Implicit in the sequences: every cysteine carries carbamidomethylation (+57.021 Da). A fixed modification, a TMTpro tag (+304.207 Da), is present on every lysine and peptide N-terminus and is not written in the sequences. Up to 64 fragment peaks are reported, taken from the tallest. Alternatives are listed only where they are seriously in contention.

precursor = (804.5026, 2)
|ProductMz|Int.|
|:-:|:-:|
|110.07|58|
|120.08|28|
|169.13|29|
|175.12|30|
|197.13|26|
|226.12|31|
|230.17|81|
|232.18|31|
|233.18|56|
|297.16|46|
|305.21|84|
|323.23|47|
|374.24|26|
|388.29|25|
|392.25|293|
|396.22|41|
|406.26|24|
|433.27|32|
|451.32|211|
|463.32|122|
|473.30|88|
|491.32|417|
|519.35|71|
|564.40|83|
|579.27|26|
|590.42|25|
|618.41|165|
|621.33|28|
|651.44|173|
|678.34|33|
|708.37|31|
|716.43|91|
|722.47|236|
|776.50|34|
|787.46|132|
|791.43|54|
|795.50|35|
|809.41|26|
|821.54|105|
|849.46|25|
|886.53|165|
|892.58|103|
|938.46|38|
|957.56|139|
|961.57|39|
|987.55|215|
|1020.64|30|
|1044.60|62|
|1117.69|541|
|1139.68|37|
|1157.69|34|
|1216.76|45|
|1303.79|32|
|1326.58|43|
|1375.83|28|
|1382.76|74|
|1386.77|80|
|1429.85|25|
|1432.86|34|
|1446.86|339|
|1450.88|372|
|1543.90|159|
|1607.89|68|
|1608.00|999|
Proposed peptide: SVPQAVASLK 99%
Modified residues: only the fixed ones; Elemental formula: C60[13C]14H128N14[15N]4O20; Precursor mass error: +0.2 ppm; Bonds covered: 9 of 9; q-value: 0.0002; Order not shown by the fragments: none
What each peak is: {"1608.00": "parent", "1117.69": "y8", "491.32": "b2", "392.25": "b1", "722.47": "y4", "451.32": "y1", "651.44": "y3", "886.53": "b6", "957.56": "b7", "787.46": "b5", "463.32": "a2", "821.54": "y5", "892.58": "y6", "716.43": "b4", "473.30": "b2-18", "305.21": "tag ion", "564.40": "y2", "1044.60": "b8", "297.16": "internal-PQA", "1216.76": "y9", "396.22": "internal-VPQA", "1139.68": "b9-18", "795.50": "parent-18^2", "1157.69": "b9", "226.12": "internal-PQ", "1020.64": "y7", "169.13": "internal-VP-28", "197.13": "internal-VP"}

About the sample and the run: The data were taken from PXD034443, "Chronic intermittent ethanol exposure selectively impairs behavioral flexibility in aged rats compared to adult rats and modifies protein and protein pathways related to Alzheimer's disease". The sample was obtained from Rattus norvegicus. The sample: material: hippocampus; time: aged (70 weeks old at start); tmt mix: ethanol gavage and water gavage rats; fraction: 12. Protein digestion was performed with trypsin. Data acquired on Q Exactive HF.